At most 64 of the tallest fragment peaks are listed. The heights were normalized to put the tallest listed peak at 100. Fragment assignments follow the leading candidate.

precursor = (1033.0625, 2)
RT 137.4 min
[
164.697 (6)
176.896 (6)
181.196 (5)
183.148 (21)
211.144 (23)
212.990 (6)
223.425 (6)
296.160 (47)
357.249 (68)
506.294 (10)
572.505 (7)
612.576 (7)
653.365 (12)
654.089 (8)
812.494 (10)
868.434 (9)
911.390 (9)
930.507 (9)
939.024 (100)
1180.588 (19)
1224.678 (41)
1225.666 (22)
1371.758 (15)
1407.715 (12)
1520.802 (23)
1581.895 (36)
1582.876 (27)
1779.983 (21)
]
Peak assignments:
mz,ion
183.148,int(PI-CO)
211.144,int(PI)
296.160,int(TPP)
357.249,y3
506.294,int(PPTPI)
653.365,int(PPTPIF)
812.494,y8
930.507,y18-NH3²⁺
939.024,y18²⁺
1224.678,y12
1371.758,y13
1581.895,y15
1779.983,y17
What it could be:
1) STPPTPIFPISDDVGAIPIK, probability 90%
Modifications: none
Error: -1.9 ppm
Explained intensity: 71%
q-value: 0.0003
Protein match: Receptor-type tyrosine-protein phosphatase zeta (PTPRZ1, P23471)
Measured neutral mass: 2064.110 Da

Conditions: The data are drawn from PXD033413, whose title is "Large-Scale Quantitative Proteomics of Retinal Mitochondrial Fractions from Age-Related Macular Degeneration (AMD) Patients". The biological source of the sample is Homo sapiens. Sample details: material: retinal pigment epithelium, organelle-enriched fraction; clinical group: early AMD (Minnesota Grading System stage 2). Digestion was done with trypsin. Tandem mass spectra were obtained on Orbitrap Fusion Lumos.